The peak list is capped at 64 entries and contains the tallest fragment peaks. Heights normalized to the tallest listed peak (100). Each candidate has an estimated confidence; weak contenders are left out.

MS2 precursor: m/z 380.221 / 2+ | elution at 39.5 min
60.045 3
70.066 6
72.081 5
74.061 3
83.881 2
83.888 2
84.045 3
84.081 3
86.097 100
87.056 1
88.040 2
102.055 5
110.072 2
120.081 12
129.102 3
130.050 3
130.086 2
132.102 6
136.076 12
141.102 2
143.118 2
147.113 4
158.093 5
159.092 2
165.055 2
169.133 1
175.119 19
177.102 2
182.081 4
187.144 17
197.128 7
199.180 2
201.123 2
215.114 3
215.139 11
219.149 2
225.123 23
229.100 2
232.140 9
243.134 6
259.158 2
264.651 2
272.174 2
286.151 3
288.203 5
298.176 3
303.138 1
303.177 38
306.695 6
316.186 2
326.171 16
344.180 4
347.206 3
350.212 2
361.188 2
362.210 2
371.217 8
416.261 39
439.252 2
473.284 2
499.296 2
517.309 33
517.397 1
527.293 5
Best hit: (+42.01)-SLTLAGR, 0.99
Bonds covered: 6 of 6
Protein: VOC domain-containing protein (PSYICH_LOCUS11463, A0A9P0D3L7)
Position in protein: 2-8
Species: Psylliodes chrysocephalus
Order not fixed by the main ion series: none
What each peak is: 60.045 imm S; 74.061 imm T; 86.097 imm L/I; 102.055 a1; 130.050 b1; 158.093 y1-NH3; 175.119 y1; 215.114 y2-NH3; 215.139 a2; 225.123 b2-H2O; 232.140 y2; 243.134 b2; 259.158 y5^2; 286.151 y3-NH3; 303.177 y3; 306.695 y6-H2O^2; 316.186 a3; 326.171 b3-H2O; 344.180 b3; 371.217 precursor-H2O^2; 416.261 y4; 439.252 b4-H2O; 499.296 y5-H2O; 517.309 y5

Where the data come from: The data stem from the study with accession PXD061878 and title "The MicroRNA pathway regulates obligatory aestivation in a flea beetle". Sample: Psylliodes chrysocephalus. The digestion used trypsin. Mass spectrometer Q Exactive, fragmentation HCD.